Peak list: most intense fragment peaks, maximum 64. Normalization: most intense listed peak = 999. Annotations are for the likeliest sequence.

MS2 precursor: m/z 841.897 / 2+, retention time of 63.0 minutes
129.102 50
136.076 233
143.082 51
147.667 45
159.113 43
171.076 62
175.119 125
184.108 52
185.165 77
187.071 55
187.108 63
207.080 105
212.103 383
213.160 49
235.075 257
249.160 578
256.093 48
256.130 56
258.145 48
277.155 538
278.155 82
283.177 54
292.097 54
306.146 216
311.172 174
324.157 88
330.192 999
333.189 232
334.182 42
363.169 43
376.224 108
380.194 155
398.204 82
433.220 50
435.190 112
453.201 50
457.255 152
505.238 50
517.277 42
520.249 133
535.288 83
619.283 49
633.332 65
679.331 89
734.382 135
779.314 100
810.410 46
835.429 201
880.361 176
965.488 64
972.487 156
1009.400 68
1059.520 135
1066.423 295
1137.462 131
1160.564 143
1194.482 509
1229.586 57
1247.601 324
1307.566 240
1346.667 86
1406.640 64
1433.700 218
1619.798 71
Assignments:
136.076 → immonium Y
175.119 → y1
249.160 → a2
277.155 → b2
333.189 → y3
376.224 → b3
505.238 → y5
619.283 → y6
779.314 → y7
880.361 → y8
1009.400 → y9
1066.423 → y10
1137.462 → y11
1194.482 → y12
1307.566 → y13
1406.640 → y14
Putative peptide: YLVLGAGETC(cam)NGDSAR
Certainty: 0.99
PTMs: carbamidomethylation on C10 | Chemical formula: C69H111N21O26S | Calculated mass: 1681.7730 Da | Matched intensity: 37% | Bonds covered: 12 of 15 | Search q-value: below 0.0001 | Observed mass: 1681.779 Da | Stretches of unproven order: Y1-L2, G12-D13, S14-A15

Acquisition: The biological material was derived from Mycobacterium tuberculosis H37Rv. The protease here was trypsin. Instrument: Orbitrap Eclipse.